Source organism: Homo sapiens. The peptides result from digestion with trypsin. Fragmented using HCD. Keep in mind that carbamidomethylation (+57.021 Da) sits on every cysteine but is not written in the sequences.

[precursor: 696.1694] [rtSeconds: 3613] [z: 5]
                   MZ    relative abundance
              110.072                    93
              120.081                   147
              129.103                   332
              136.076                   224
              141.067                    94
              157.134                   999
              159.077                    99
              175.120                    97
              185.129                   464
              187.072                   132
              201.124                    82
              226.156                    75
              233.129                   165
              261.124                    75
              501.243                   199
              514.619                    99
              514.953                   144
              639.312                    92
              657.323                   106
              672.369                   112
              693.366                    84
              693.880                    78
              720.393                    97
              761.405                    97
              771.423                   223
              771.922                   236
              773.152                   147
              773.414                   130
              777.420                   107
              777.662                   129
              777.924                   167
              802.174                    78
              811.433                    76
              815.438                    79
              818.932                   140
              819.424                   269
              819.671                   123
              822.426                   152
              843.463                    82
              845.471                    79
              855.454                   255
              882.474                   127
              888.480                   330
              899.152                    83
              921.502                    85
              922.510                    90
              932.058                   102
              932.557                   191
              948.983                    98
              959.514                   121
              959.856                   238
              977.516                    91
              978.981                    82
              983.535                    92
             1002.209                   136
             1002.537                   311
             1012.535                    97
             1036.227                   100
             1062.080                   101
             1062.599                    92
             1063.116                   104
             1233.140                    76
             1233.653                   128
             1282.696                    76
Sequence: AIADTGAN(deam)VVVTGGKVADMALHYANKYNIMLVR (0.85)
Share of listed intensity explained: 39%
Cleavages seen: 11 of 32
Protein match: T-complex protein 1 subunit theta (CCT8, P50990)
Protein positions: 282-314
Neutral mass: 3475.811 Da
Assignments:
  175.120 y1
  761.405 y12 2+
  1233.140 y22 2+
  822.426 y22 3+
  1282.696 y23 2+
  855.454 y23 3+
  888.480 y24 3+
  921.502 y25 3+
  959.856 y26 3+
  983.535 y27 3+
  1002.537 y28 3+
  1036.227 y29 3+
  185.129 b2
  1012.535 b11
  157.134 a2
  110.072 H immonium
  136.076 Y immonium